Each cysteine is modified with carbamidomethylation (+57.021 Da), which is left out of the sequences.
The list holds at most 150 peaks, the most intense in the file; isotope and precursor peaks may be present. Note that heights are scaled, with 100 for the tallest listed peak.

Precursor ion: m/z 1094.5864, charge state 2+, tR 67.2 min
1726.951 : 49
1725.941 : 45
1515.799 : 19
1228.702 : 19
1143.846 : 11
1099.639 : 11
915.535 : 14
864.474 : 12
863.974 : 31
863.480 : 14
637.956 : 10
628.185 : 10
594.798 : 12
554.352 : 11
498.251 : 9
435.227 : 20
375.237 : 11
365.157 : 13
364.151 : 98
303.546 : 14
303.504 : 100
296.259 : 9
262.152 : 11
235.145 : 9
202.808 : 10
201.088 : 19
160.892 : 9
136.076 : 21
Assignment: AEYVPITDAEALDALQLLSR (90%)
PTMs: none
Elemental formula: C97H158N24O33
Mass error: +7.3 ppm
Cleavages seen: 9 of 19
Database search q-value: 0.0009
Precursor neutral mass: 2187.158 Da
Labelled peaks: 262.15 -> y2+, 375.24 -> y3+, 915.54 -> y8+, 1099.64 -> y10+, 1228.70 -> y11+, 1515.80 -> y14+, 1725.94 -> y16+, 863.48 -> y16++, 201.09 -> b2+, 364.15 -> b3+, 136.08 -> Imm-Y, 365.16 -> b3+ isotope, 1726.95 -> y16+ isotope

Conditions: This one is from Cohnella sp. Culture supernatants in LDS buffer, short NuPAGE run, in-gel trypsin digestion; nanoLC C18 110 min gradient on Q Exactive HF-X, positive DDA HCD; MaxQuant LFQ. Conditions of this sample: strain: 56 VKM B-36720; genome: JAZDQE000000000; material: culture supernatant (secretome); extract: in-gel tryptic digest. The protease here was trypsin. Fragmentation type: HCD.